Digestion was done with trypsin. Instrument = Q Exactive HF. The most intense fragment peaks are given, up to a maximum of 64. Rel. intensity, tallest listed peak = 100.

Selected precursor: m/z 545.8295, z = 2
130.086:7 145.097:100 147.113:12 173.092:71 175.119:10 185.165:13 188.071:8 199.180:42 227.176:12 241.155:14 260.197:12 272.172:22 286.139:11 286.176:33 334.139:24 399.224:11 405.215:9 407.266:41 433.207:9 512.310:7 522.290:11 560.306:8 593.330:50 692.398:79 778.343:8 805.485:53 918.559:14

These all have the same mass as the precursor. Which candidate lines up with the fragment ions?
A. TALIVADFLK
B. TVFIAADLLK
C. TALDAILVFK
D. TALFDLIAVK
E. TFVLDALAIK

Answer: A
b and y ions matched: 10 for A, 2 for B, 5 for C, 5 for D and 2 for E.

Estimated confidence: confident
Fragment matches: y1 (147.113); y2 (260.197); y3 (407.266); y4 (522.290); y5 (593.330); y6 (692.398); y7 (805.485); y8 (918.559); b2 (173.092); b3 (286.176); y1-NH3 (130.086); a2 (145.097); internal-LI-CO (199.180); internal-LI (227.176); internal-VAD (286.139); internal-ADF (334.139); internal-IVAD (399.224); internal-VADF (433.207)